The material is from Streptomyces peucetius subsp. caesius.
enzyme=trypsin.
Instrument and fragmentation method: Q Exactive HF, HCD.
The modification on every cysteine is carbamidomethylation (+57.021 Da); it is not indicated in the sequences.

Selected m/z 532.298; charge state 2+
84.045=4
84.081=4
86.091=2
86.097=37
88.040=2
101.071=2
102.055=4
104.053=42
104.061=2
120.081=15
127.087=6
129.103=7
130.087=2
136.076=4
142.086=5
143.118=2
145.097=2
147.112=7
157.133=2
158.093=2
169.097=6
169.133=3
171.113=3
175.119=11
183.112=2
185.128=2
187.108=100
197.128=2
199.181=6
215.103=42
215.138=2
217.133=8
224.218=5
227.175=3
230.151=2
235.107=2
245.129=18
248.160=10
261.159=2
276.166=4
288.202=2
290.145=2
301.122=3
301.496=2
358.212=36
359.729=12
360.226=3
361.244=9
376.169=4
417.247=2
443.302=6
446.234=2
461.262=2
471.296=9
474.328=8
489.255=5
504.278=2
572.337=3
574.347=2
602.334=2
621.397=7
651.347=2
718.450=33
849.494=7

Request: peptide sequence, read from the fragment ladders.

Precursor m/z = 532.298, charge = 2+, neutral mass = 1062.581 Da.

y ladder as read from the C-terminus, with water plus a proton (19.018) as the base:
y1 147.112: +128.094 = K
y2 248.160: +101.048 = T
y3 361.244: +113.084 = L/I
y4 474.328: +113.084 = L/I
y5 621.397: +147.069 = F
y6 718.450: +97.053 = P
y7 849.494: +131.044 = M
Whole peptide (MH+) minus the last y ion: 214.09 = possibly D + V (order not shown)

From these steps alone: {214.09}MPFLLTK. Any L could be I.

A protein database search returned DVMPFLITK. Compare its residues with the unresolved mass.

214.09: DV, 214.095 by calculation
The whole peptide comes to 1062.578 Da, against 1062.581 measured.

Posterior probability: 0.99
Peak assignments:
immonium K-NH3	84.08
immonium L/I	86.10
a1	88.04
immonium M	104.05
immonium F	120.08
y1-H2O	129.10
y1-NH3	130.09
y1	147.11
a2	187.11
int. IT-H2O	197.13
int. LI-CO	199.18
b2	215.10
int. IT	215.14
int. PF-CO	217.13
int. LI	227.18
y2-H2O	230.15
int. PF	245.13
y2	248.16
int. FL	261.16
int. PFL	358.21
y6++	359.73
y3	361.24
int. MPF	376.17
int. PFLI	471.30
y4	474.33
int. MPFL	489.26
y5	621.40
y6	718.45
y7	849.49